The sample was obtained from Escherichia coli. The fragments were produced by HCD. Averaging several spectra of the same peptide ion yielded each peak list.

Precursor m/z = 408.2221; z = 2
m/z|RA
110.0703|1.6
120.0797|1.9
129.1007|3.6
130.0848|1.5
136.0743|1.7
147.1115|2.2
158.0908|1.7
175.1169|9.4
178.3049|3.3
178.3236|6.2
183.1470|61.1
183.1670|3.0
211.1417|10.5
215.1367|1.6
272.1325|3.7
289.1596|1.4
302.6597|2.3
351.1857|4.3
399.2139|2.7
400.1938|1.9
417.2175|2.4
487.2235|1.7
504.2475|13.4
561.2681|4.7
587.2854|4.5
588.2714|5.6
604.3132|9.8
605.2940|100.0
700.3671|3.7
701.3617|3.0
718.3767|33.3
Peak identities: {"y1 +R": 175.1169, "y2 +N": 289.1596, "y3 +Q": 417.2175, "y4 +S": 504.2475, "y5 +T": 605.2940, "y6 +I": 718.3767, "b2 +PI": 211.1417, "y1-NH3": 158.0908, "y2-NH3": 272.1325, "y3-NH3": 400.1938, "y4-NH3": 487.2235, "y5-H2O": 587.2854, "y5-NH3": 588.2714, "y6-H2O": 700.3671, "a2": 183.1470, "internal IT": 215.1367, "y6-H2O isotope": 701.3617}
Best candidate: PITSQNR
Probability correct: 99%
Also possible: none found
Modified residues: none; Elemental formula: C33H58N12O12; Protein: Glutamate/aspartate import solute-binding protein (gltI, P37902); Protein positions: 92-98; Protein's organism: Escherichia coli